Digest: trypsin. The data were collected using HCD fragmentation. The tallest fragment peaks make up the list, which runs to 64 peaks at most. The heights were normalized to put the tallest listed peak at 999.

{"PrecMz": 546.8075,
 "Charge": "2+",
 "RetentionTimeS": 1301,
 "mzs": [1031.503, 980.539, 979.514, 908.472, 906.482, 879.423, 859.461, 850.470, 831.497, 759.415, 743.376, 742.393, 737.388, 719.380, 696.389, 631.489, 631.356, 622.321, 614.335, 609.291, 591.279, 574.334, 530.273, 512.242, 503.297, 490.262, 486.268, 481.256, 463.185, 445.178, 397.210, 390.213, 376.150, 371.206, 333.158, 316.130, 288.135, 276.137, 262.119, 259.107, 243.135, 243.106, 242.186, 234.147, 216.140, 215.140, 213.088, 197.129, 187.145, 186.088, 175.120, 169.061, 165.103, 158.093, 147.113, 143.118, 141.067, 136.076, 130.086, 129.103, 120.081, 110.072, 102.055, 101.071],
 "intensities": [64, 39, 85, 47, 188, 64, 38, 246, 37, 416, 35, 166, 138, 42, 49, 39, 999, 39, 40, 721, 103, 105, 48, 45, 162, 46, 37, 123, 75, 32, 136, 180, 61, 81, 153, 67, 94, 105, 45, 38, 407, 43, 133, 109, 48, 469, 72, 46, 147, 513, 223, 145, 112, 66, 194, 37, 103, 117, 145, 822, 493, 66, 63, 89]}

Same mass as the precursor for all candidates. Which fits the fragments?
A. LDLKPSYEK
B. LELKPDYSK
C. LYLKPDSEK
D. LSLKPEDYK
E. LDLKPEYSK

Candidate B. Matched ions (b and y): 3 for A, 12 for B, 4 for C, 3 for D and 7 for E.

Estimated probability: 0.90
What each peak is: 102.055 -> immonium E, 129.103 -> y1-18, 130.086 -> y1-17, 136.076 -> immonium Y, 147.113 -> y1, 215.140 -> a2, 234.147 -> y2, 243.135 -> b2, 376.150 -> PDY internal, 397.210 -> y3, 463.185 -> PDYS internal, 481.256 -> y8-18^2+, 490.262 -> y8^2+, 512.242 -> y4, 591.279 -> y5-18, 609.291 -> y5, 696.389 -> b6, 719.380 -> y6-18, 737.388 -> y6, 850.470 -> y7, 859.461 -> b7, 979.514 -> y8